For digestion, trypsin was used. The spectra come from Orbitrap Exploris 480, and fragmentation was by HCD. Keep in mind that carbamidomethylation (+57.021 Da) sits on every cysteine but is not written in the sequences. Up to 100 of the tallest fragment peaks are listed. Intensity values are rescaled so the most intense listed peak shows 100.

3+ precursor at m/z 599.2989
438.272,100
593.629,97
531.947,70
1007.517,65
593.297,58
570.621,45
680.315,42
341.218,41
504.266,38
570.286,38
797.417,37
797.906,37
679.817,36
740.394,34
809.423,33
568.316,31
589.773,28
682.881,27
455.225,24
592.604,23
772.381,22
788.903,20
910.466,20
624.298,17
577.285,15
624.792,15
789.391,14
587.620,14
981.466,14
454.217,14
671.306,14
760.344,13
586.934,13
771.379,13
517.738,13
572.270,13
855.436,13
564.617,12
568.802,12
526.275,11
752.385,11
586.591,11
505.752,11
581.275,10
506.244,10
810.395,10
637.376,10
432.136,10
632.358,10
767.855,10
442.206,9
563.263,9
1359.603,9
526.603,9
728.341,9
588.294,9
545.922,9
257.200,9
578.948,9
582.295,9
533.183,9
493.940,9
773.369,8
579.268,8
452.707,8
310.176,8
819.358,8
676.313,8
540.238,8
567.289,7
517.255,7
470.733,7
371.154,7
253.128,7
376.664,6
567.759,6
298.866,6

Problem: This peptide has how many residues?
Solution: Residue count: 17.

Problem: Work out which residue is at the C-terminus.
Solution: K (lysine).

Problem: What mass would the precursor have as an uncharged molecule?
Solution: 1794.875 Da. Working: subtract the proton mass 1.00728 from the m/z, then multiply by 3.

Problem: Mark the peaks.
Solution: 341.218: y3 +PPK, 438.272: y4 +P, 637.376: y6 +AQ, 752.385: y7 +D, 809.423: y8 +G, 910.466: y9 +T, 1007.517: y10 +P, 504.266: y10 2+, 568.316: y11 2+ +K, 632.358: y12 2+ +K, 682.881: y13 2+ +T, 740.394: y14 2+ +D, 797.417: y15 2+ +N, 531.947: y15 3+, 570.286: y16 3+ +D, 432.136: b4, 533.183: b5 +T, 679.817: b13 2+, 728.341: b14 2+ +P, 788.903: y15-NH3 2+, 671.306: b13-NH3 2+, 767.855: b15-H2O 2+, 593.297: p-H2O 3+, 593.629: p-NH3 3+, 257.200: int(KK), 570.621: y16 3+ isotope, 680.315: b13 2+ isotope

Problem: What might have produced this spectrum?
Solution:
1) SDNDTKKPTGDAQPPPK, confident, 99%